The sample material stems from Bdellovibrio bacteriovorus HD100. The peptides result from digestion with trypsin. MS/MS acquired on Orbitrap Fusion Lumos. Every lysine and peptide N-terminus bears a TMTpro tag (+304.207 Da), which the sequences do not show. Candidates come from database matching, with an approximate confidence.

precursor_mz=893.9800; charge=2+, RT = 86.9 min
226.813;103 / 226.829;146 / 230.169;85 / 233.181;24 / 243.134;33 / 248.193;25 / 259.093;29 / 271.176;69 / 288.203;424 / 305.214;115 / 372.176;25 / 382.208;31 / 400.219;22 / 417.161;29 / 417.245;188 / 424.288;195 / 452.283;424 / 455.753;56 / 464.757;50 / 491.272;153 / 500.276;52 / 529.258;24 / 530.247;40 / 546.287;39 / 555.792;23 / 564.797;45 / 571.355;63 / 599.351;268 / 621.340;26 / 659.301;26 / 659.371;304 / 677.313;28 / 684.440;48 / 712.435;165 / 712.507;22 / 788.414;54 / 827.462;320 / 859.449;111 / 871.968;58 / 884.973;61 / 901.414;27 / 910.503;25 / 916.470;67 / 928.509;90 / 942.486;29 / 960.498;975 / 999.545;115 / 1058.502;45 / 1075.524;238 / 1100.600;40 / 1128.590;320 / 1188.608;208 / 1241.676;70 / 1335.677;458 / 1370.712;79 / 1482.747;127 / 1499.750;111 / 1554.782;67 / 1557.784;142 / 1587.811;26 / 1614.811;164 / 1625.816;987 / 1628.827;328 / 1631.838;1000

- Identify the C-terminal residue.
  R, arginine.

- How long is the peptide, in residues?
  12 residues long.

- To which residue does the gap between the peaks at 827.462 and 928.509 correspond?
  The spacing comes out at 101.047. That corresponds to threonine (T), residue mass 101.048.

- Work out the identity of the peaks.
  288.203: y2 | 417.245: y3 | 546.287: y4 | 659.371: y5 | 788.414: y6 | 859.449: y7 | 960.498: y8 | 1075.524: y9 | 1188.608: y10 | 1335.677: y11 | 452.283: b1 | 599.351: b2 | 712.435: b3 | 827.462: b4 | 928.509: b5 | 999.545: b6 | 1128.590: b7 | 1241.676: b8 | 1370.712: b9 | 1499.750: b10 | 271.176: y2-NH3 | 400.219: y3-NH3 | 529.258: y4-NH3 | 942.486: y8-H2O | 1058.502: y9-NH3 | 910.503: b5-H2O | 424.288: a1 | 571.355: a2 | 684.440: a3 | 1100.600: a7 | 884.973: p-H2O 2+ | 243.134: internal EI | 259.093: internal EE | 372.176: internal EIE | 417.161: internal DTAE | 305.214: intact tag

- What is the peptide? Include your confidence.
  FFIDTAEIEEIR (firm, 99%)

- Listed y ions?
  y2, y3, y4, y5, y6, y7, y8, y9, y10 and y11.

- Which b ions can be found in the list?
  b1, b2, b3, b4, b5, b6, b7, b8, b9 and b10.

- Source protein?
  Probable transaldolase (tal, Q6MRM6), residues 3 to 14.